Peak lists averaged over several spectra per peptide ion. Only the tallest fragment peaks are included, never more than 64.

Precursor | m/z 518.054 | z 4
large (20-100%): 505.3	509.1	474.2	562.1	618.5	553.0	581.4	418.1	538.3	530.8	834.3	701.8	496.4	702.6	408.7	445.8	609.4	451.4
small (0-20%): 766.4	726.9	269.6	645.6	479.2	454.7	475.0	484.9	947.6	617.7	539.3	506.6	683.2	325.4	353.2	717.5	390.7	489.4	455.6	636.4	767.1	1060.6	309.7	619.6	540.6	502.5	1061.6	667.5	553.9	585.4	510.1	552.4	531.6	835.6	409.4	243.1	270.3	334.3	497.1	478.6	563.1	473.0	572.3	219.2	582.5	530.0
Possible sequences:
- [+304.2054]-AEISELITQLESK[+304.2054]	very high, 99%
Formula: C77[13C]14H157N21[15N]2O30 | Theoretical neutral mass: 2068.1877 Da | Explained intensity: 58% | Bonds covered: 10 of 12
Matched peaks: 269.6 is y2^2, 334.3 is y3^2, 390.7 is y4^2, 451.4 is y1, 454.7 is y5^2, 474.2 is b6^2, 496.4 is y6-18^2, 505.3 is b2 or y6^2, 530.8 is b7^2, 538.3 is y2, 539.3 is y2 13C, 562.1 is y7^2, 572.3 is b8-18^2, 581.4 is b8^2, 609.4 is y8-18^2, 618.5 is y8^2 or b3, 636.4 is b9-18^2, 645.6 is b9^2, 667.5 is y3, 683.2 is y9^2, 701.8 is b10^2, 717.5 is y10-18^2, 726.9 is y10^2, 766.4 is b11^2, 834.3 is b5, 947.6 is b6, 1060.6 is b7

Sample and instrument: Sample from Arabidopsis thaliana. MS/MS fragmentation: CID. The fragment scans are low resolution (about ±0.5 m/z).